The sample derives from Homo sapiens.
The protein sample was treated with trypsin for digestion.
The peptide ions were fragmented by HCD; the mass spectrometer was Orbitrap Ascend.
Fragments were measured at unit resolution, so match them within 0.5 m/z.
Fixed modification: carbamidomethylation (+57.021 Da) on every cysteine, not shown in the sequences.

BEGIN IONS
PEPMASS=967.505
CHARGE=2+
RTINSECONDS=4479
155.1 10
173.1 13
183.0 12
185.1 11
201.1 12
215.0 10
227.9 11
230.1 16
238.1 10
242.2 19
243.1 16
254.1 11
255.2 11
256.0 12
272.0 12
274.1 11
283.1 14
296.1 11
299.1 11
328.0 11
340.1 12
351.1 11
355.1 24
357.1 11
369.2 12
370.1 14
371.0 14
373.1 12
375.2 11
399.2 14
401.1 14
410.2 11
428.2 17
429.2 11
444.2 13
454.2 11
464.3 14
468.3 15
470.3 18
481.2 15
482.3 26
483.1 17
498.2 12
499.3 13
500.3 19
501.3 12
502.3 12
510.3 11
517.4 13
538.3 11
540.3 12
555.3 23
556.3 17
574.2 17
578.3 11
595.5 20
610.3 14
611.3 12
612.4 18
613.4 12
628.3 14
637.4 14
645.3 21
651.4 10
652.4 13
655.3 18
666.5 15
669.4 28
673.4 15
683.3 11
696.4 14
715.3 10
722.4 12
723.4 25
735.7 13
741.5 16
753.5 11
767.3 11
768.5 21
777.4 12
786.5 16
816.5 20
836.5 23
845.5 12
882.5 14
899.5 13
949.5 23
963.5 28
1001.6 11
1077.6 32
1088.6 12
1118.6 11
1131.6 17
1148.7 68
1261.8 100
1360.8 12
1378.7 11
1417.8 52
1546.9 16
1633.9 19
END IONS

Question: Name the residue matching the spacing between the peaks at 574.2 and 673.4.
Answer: The peaks are 99.2 apart, matching valine (V) with residue mass 99.1.

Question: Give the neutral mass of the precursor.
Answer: Computed: 1932.995 Da. Method: (m/z − 1.00728) × 2.

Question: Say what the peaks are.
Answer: y1 = 155.1, y2 = 242.2, b4-H2O = 283.1, y4 = 468.3, b6-H2O = 499.3, b6 = 517.4, y5-NH3 = 538.3, y5 = 555.3, b7 = 574.2, a8 = 645.3, y6-H2O = 651.4, y6-NH3 = 652.4, b8-H2O = 655.3, y6 = 669.4, b8 = 673.4, b9-H2O = 768.5, b9 = 786.5, y7 = 816.5, y8 = 963.5, y9 = 1077.6, b12 = 1118.6, y10-NH3 = 1131.6, y10 = 1148.7, y11 = 1261.8, y12 = 1360.8, y13 = 1417.8, y14 = 1546.9, y15 = 1633.9

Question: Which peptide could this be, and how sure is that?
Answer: AGATSEGVLANFFNSLLSK[Label:13C(6)15N(2)]
Probability correct: 99%
Not ruled out: n/a

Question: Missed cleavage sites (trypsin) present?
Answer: No site was missed.

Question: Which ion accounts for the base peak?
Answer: Peak m/z 1261.8 -> y11: the last 11 residues (LANFFNSLLSK), charge 1+.